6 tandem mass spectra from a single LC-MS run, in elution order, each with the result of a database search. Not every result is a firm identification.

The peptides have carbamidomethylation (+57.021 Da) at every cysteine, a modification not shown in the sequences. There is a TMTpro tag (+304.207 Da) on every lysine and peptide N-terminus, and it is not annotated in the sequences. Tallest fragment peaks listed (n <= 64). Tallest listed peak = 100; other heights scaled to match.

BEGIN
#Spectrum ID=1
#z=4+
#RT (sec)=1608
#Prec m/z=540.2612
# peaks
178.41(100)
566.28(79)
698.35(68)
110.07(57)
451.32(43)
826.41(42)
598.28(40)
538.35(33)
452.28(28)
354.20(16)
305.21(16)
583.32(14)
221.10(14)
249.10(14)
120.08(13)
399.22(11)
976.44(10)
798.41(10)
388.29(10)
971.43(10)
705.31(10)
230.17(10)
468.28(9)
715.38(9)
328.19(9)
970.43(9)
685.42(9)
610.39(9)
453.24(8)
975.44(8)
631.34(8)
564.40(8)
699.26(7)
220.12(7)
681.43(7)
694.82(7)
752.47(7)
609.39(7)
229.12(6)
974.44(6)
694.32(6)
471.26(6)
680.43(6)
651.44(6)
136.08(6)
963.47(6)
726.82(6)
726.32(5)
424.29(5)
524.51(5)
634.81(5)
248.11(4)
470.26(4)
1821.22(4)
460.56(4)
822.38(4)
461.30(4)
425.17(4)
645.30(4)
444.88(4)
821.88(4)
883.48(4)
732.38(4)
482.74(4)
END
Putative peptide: FMDQHPEM(+15.99)DFSK, carrying a sodium ion in place of a proton (+21.982 Da) at an undetermined site
Confidence: 90%
Species: Homo sapiens | Neutral mass: 2157.016 Da
Annotated peaks:
- 451.32: y1
- 538.35: y2
- 685.42: y3
- 598.28: y7²⁺
- 444.88: y8³⁺
- 452.28: b1
- 583.32: b2
- 698.35: b3
- 826.41: b4
- 963.47: b5
- 566.28: y7-CH4SO²⁺
- 424.29: a1
- 798.41: a4
- 110.07: imm(H)
- 120.08: imm(F)
- 305.21: whole tag

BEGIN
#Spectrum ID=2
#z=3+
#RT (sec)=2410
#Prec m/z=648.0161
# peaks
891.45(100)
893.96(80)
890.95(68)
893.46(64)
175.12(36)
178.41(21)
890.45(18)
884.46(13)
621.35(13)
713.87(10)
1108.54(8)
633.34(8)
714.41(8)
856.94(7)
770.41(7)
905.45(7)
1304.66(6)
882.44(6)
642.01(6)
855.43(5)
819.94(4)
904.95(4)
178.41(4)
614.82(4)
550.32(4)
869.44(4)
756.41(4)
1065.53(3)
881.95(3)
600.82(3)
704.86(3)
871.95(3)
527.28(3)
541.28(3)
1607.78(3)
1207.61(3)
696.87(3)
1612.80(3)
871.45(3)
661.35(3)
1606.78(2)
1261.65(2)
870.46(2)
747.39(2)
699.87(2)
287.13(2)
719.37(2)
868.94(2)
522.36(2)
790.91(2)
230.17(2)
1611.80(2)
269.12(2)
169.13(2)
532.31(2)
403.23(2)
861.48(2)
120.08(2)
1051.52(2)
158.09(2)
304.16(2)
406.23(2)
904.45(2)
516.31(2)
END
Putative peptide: no confident match
Neutral mass: 1941.026 Da

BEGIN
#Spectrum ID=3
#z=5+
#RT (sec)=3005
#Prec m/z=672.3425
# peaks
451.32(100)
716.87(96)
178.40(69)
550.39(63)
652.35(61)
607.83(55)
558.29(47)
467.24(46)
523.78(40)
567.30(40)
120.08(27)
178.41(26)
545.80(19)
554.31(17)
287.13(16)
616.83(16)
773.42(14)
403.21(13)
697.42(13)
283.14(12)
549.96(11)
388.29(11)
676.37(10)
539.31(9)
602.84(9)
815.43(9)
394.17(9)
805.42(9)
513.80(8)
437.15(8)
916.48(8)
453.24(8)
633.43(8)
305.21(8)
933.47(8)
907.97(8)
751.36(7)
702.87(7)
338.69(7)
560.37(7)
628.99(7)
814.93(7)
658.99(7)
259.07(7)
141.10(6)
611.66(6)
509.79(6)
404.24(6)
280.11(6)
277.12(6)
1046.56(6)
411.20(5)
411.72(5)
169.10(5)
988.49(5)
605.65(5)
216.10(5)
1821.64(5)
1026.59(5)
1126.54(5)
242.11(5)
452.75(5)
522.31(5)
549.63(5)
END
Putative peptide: AYHEQLSVAEITNACFEPAN(-17.03)QM(+15.99)VK
Confidence: 45%
Alternative assignments: AYHEQLSVAEITN(-17.03)ACFEPANQM(+15.99)VK (confidence 15%); AYHEQLSVAEITNACFEPANQ(-17.03)M(+15.99)VK (confidence 10%); other (confidence 30%)
Neutral mass: 3356.676 Da
Annotated peaks (first sequence):
- 451.32: y1
- 550.39: y2
- 697.42: y3
- 545.80: y7²⁺
- 539.31: b2
- 676.37: b3
- 338.69: b3²⁺
- 805.42: b4
- 403.21: b4²⁺
- 933.47: b5
- 467.24: b5²⁺
- 1046.56: b6
- 523.78: b6²⁺
- 567.30: b7²⁺
- 616.83: b8²⁺
- 652.35: b9²⁺
- 716.87: b10²⁺
- 773.42: b11²⁺
- 916.48: b14²⁺
- 633.43: y3-CH4SO
- 453.24: y5-NH3²⁺
- 1026.59: y7-CH4SO
- 513.80: y7-CH4SO²⁺
- 558.29: b7-H2O²⁺
- 607.83: b8-H2O²⁺
- 814.93: b12-H2O²⁺
- 907.97: b14-NH3²⁺
- 141.10: internal PA-CO
- 169.10: internal PA
- 216.10: internal TN
- 277.12: internal FE
- 287.13: internal TNA
- 394.17: internal PAN(-17.03)Q
- 437.15: internal CFE
- 120.08: imm(F)
- 305.21: whole tag
- 815.43: b12-H2O²⁺ 13C

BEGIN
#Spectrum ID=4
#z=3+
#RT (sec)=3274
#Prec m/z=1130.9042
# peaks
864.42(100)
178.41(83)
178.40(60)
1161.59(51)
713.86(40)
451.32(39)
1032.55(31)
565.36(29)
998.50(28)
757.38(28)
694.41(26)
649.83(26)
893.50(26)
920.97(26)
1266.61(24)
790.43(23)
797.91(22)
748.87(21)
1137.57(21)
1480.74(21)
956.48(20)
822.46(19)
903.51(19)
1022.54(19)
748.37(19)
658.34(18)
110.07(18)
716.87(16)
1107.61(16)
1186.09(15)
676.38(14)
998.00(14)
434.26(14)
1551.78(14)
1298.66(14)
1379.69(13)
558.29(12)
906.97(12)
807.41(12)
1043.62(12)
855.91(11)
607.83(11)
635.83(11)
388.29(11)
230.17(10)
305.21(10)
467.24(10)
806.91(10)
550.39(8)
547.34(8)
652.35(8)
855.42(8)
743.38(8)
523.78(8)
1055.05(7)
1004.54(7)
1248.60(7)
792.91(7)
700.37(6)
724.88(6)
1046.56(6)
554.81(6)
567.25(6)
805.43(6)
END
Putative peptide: none found
Neutral mass: 3389.691 Da

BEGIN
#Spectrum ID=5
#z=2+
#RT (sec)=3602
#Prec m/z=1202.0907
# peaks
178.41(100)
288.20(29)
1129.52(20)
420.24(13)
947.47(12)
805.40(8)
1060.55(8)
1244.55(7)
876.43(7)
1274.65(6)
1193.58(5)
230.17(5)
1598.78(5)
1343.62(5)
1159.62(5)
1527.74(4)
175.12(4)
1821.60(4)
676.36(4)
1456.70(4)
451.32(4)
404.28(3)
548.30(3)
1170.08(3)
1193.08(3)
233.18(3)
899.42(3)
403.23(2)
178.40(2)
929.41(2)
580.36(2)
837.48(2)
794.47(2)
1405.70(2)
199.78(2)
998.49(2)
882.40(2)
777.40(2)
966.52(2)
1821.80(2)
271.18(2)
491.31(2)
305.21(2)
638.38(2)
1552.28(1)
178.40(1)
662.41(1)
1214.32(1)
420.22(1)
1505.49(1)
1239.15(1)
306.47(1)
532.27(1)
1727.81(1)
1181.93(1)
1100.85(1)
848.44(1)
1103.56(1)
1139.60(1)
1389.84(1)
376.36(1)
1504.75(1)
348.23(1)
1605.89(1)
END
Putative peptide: DQQEAALVDMVND(-18.01)GVEDLR
Confidence: 80%
Alternative assignments: other (confidence 20%)
Neutral mass: 2402.167 Da
Annotated peaks:
- 175.12: y1
- 288.20: y2
- 403.23: y3
- 532.27: y4
- 899.42: y8
- 998.49: y9
- 1129.52: y10
- 1244.55: y11
- 1343.62: y12
- 1456.70: y13
- 1527.74: y14
- 1598.78: y15
- 1727.81: y16
- 420.24: b1
- 548.30: b2
- 676.36: b3
- 805.40: b4
- 876.43: b5
- 947.47: b6
- 1060.55: b7
- 1159.62: b8
- 1274.65: b9
- 1405.70: b10
- 1504.75: b11
- 271.18: y2-NH3
- 882.40: y8-NH3
- 777.40: a4
- 848.44: a5
- 1193.08: precursor-H2O²⁺
- 1193.58: precursor-NH3²⁺
- 305.21: whole tag

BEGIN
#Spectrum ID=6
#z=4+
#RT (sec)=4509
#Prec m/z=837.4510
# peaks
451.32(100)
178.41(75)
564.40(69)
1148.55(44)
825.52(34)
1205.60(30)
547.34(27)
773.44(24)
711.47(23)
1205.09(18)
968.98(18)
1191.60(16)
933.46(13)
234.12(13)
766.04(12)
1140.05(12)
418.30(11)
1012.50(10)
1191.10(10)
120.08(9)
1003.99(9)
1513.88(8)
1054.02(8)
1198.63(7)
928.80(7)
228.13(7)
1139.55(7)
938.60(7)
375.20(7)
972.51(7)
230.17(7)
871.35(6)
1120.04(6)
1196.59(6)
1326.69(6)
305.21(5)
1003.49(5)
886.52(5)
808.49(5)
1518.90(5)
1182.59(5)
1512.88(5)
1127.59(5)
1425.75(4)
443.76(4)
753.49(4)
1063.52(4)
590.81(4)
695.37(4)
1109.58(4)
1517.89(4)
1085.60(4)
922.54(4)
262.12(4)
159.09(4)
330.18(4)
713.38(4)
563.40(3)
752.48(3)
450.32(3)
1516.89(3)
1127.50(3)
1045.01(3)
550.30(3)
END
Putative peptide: IEPELDGS(-18.01)AQVTSHDASTNGLINFIK
Confidence: 50%
Alternative assignments: IEPELD(-18.01)GSAQVTSHDASTNGLINFIK (confidence 40%)
Species: Homo sapiens | Neutral mass: 3345.775 Da
Annotated peaks (first sequence):
- 451.32: y1
- 564.40: y2
- 711.47: y3
- 825.52: y4
- 938.60: y5
- 418.30: b1
- 547.34: b2
- 773.44: b4
- 886.52: b5
- 1127.59: b8
- 1198.63: b9
- 1326.69: b10
- 1425.75: b11
- 933.46: b15²⁺
- 968.98: b16²⁺
- 1012.50: b17²⁺
- 1120.04: b19²⁺
- 1148.55: b20²⁺
- 1205.09: b21²⁺
- 808.49: y4-NH3
- 1109.58: b8-H2O
- 1003.49: b17-H2O²⁺
- 1003.99: b17-NH3²⁺
- 1054.02: b18-H2O²⁺
- 1139.55: b20-H2O²⁺
- 1140.05: b20-NH3²⁺
- 1196.59: b21-NH3²⁺
- 228.13: internal QV
- 234.12: internal NF-CO
- 262.12: internal NF
- 375.20: internal INF
- 120.08: imm(F)
- 305.21: whole tag
- 1205.60: b21²⁺ 13C

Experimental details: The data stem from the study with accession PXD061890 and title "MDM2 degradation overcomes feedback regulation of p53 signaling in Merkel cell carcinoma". Organism: Homo sapiens. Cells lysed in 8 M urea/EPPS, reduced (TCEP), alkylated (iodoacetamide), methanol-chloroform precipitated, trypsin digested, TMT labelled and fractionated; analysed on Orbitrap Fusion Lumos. The digest was prepared with trypsin. Fragmentation was carried out by HCD, with Orbitrap Fusion Lumos as the instrument.